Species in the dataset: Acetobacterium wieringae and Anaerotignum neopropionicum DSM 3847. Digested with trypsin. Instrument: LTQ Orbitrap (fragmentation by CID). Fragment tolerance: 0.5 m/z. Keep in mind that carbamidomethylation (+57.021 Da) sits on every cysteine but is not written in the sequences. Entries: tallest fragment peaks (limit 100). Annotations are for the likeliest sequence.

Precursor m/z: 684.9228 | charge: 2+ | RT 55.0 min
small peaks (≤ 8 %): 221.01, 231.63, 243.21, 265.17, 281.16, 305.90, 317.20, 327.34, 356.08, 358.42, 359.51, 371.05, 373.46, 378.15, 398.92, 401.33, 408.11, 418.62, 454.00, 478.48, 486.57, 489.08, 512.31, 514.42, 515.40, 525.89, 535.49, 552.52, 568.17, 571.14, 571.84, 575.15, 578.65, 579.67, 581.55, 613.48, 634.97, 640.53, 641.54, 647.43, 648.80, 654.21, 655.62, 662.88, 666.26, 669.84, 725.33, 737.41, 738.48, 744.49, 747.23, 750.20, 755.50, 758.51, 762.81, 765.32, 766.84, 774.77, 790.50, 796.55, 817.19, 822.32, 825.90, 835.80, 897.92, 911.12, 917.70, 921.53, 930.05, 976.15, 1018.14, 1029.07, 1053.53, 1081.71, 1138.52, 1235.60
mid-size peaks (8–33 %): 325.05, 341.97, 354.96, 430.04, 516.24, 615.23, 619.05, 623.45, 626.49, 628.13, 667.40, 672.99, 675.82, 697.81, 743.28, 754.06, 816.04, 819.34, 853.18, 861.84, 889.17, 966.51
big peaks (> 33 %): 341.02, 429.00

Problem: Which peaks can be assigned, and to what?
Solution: 626.49 = y7, 754.06 = y9 +GA, 853.18 = y10 +V, 966.51 = y11 +I, 516.24 = b5, 615.23 = b6 +V, 743.28 = b8 +GA, 1138.52 = b13, 654.21 = b7-H2O, 725.33 = b8-H2O, 822.32 = b9-H2O, 675.82 = parent-H2O^2

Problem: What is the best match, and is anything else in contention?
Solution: AFAIIVGAPAGIGVL
Match confidence: 0.90